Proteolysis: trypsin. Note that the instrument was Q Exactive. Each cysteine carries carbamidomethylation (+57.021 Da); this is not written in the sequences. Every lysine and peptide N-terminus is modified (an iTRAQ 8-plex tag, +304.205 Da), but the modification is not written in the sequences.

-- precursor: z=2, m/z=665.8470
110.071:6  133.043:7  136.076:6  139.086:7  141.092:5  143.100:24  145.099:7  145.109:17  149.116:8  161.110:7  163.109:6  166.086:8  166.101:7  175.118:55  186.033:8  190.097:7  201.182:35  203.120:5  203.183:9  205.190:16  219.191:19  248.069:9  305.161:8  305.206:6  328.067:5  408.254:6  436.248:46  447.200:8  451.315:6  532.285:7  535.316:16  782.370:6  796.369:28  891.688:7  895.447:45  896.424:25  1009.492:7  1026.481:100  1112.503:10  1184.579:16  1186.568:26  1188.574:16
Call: MVSCNIFR
Probability: 99%
PTMs: only the fixed ones
Theoretical neutral mass: 1329.6840 Da
Explained intensity: 38%
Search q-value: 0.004
Residues whose order the peaks leave open: S3-C4
Peak labels:
imm(C(cam))	133.043
y1	175.118
y2-NH3	305.161
a1	408.254
b1	436.248
y4-NH3	532.285
b2	535.316
b4	782.370
y6	796.369
y7	895.447
b5	896.424
b6	1009.492